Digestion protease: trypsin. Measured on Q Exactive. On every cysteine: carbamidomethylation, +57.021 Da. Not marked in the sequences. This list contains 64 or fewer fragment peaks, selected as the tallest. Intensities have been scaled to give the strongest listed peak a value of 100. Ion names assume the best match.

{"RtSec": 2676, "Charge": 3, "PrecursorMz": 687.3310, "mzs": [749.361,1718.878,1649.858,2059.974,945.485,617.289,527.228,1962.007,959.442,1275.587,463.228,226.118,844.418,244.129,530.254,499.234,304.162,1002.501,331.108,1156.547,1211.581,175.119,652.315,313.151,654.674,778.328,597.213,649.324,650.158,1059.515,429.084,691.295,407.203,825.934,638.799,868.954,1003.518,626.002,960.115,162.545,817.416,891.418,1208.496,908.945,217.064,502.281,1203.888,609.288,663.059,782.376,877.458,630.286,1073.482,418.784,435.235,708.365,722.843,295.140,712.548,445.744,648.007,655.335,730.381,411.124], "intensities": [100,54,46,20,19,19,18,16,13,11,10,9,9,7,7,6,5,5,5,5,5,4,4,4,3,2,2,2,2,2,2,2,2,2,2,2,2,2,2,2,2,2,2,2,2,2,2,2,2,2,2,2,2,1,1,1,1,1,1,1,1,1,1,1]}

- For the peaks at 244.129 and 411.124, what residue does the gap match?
  Measured gap 166.995 versus residue mass 166.998: a match to serine (S) with phosphorylation.

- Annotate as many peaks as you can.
  175.119 y1 +R, 304.162 y2 +E, 530.254 y4 +PE, 617.289 y5 +S, 730.381 y6 +L, 844.418 y7 +N, 959.442 y8 +D, 649.324 y11^2+ +QPI, 1649.858 y14 +PVR, 244.129 b2 +DK, 411.124 b3 +S(ph), 891.418 b7, 1718.878 y15-H3PO4, 226.118 b2-H2O, 313.151 b3-H3PO4, 445.744 b8-H3PO4^2+, 654.674 p-H3PO4^3+, 2059.974 p

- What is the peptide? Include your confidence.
  DKS(ph)PVRQPIDNLSPEER - 99%